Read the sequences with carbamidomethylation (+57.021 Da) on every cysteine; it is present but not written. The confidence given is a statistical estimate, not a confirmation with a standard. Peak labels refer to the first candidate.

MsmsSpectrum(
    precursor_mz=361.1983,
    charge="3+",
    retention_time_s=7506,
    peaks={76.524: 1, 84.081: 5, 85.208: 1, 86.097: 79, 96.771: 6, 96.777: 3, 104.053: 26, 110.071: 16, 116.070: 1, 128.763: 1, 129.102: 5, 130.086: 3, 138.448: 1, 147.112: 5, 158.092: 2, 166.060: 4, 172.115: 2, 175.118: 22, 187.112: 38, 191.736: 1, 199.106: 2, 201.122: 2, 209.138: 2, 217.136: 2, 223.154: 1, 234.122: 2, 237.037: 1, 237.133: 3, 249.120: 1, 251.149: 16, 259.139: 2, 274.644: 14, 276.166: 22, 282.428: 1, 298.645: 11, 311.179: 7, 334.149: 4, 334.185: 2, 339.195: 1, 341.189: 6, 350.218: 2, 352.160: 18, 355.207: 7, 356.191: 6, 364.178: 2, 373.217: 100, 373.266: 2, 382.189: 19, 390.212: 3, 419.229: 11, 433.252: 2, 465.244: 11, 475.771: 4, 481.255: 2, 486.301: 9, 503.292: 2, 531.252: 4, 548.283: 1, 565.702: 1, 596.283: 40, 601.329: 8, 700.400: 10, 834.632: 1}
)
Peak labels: no assignments
Candidates: unidentified

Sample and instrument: Proteolytic enzyme: trypsin. The spectra come from Q Exactive, and fragmentation was by HCD.